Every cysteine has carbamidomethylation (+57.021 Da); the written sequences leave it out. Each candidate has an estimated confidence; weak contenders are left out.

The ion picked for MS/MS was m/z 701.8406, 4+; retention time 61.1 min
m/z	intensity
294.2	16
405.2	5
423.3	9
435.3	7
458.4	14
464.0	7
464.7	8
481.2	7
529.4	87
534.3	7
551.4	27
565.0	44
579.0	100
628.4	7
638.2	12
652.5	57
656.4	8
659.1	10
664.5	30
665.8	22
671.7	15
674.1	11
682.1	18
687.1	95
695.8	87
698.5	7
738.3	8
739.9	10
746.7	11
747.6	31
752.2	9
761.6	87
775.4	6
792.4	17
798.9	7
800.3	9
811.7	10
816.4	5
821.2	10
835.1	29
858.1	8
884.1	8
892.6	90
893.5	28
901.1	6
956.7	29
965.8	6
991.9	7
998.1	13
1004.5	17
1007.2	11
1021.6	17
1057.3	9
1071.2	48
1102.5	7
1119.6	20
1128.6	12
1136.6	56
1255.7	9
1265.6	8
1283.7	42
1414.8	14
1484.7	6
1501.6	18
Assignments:
y2 294.2
y3-H2O 405.2
y3 423.3
b13^3 435.3
b11^2 529.4
y4-NH3 534.3
y4 551.4
b12^2 579.0
b18^3 638.2
b13^2 652.5
y5 664.5
b19^3 671.7
b14-H2O^2 687.1
b14^2 695.8
b15^2 761.6
y6-NH3 775.4
y6 792.4
b16^2 835.1
b17^2 892.6
y7 893.5
b18^2 956.7
b19-H2O^2 998.1
y8-NH3 1004.5
b19^2 1007.2
y8 1021.6
b20^2 1071.2
y9 1136.6
y10-H2O 1265.6
y10 1283.7
y11 1414.8
y12-NH3 1484.7
y12 1501.6
Best match: RRAAAEGGSSNVFSMFDQTQIQEFK, probability 99%
PTMs: none | Theoretical neutral mass: 2803.3348 Da | Error: -0.5 ppm | Bonds covered: 13 of 24 | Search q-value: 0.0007 | Species: Pogona vitticeps | Precursor neutral mass: 2803.333 Da | Residues the ladder does not order: R1-N11, F24-K25

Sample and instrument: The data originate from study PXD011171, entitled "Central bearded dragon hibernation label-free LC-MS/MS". Sample source (organism): Pogona vitticeps. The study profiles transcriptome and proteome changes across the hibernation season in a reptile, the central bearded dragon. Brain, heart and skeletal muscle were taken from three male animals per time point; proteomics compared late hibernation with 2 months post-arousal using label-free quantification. The sample was digested using trypsin. Analysis was carried out on Orbitrap Fusion Lumos. Fragment tolerance: 0.5 m/z.